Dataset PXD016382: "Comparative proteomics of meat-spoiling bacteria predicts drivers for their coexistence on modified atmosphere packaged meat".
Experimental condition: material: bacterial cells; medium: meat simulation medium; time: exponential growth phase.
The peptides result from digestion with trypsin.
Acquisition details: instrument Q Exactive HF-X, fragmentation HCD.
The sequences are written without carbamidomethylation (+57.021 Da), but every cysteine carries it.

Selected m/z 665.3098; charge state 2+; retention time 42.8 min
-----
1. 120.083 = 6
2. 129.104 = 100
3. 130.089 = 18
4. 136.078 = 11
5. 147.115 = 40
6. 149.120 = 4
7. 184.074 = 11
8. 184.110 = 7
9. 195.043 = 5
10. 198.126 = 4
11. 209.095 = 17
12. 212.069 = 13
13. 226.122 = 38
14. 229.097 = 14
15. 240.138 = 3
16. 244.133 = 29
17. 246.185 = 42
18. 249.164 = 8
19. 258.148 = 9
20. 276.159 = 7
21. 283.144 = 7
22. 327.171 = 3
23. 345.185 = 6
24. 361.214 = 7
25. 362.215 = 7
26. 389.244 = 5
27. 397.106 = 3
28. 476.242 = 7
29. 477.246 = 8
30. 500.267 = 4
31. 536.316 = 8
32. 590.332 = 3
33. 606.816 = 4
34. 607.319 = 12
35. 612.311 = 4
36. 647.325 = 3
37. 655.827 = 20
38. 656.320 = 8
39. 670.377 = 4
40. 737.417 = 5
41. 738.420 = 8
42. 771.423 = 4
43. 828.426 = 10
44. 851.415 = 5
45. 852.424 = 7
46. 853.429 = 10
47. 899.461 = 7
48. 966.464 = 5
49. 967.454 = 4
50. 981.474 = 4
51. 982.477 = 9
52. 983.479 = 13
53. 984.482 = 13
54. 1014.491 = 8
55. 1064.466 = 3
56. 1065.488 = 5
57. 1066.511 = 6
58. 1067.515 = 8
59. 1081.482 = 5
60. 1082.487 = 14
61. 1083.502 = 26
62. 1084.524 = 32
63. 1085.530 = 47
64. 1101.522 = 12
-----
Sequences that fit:
1. NNSDAYEFIEK - 99%
Modified residues: none
Calculated monoisotopic mass: 1328.5885 Da
Mass error: +12.5 ppm
Intensity explained: 34%
Cleavages seen: 8 of 10
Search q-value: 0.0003
Organism: Carnobacterium divergens
Stretches of unproven order: Y6-E7
Fragment assignments: imm F 120.08, y1-H2O 129.10, y1-NH3 130.09, imm Y 136.08, y1 147.12, b2-NH3 212.07, b2 229.10, y2-H2O 258.15, y2 276.16, y3 389.24, y4 536.32, y6 828.43, y7 899.46, y8 1014.49, y9 1101.52